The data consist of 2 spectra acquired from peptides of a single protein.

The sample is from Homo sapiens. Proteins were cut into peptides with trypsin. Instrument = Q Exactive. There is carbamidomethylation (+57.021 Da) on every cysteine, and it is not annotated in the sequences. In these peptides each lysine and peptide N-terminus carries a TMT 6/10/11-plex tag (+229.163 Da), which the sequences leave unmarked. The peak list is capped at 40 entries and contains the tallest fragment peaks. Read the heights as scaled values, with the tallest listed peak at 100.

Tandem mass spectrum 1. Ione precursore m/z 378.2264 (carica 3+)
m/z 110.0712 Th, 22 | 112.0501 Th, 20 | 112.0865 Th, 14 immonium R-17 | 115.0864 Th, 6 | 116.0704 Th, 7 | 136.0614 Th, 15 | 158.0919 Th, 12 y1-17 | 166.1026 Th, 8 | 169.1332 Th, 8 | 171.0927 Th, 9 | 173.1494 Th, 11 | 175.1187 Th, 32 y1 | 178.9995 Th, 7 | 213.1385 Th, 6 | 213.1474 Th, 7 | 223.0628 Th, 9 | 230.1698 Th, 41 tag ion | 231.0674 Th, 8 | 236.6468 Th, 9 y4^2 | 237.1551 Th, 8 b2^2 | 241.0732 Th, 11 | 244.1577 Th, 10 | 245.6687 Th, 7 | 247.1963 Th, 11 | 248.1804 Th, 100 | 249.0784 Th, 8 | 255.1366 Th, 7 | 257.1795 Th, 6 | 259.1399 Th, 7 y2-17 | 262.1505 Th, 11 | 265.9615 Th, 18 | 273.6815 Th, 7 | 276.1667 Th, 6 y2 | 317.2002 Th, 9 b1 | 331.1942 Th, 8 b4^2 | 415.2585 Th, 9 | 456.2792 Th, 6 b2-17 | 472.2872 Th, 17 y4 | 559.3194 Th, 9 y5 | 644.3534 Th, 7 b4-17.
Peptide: SRTSPVTR 99%

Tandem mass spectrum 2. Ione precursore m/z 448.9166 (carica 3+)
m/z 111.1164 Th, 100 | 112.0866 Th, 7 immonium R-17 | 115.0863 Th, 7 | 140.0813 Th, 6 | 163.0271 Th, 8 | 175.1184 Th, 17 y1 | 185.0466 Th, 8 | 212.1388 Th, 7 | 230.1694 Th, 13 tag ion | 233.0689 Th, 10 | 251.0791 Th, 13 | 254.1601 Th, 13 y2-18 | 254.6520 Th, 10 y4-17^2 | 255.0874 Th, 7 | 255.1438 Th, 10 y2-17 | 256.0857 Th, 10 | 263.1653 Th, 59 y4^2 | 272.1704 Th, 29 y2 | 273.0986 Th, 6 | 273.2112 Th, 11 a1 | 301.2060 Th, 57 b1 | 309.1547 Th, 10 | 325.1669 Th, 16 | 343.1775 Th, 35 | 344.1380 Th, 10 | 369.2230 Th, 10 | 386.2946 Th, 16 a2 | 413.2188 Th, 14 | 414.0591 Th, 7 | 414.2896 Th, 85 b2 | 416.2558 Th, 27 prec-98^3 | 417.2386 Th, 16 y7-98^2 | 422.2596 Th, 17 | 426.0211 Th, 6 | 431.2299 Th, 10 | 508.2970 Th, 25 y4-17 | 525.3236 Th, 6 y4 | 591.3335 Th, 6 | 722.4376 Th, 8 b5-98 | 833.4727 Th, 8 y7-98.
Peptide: ALPQT(+79.97)PRPR 99%

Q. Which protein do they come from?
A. Serine/arginine repetitive matrix protein 2 (SRRM2, Q9UQ35).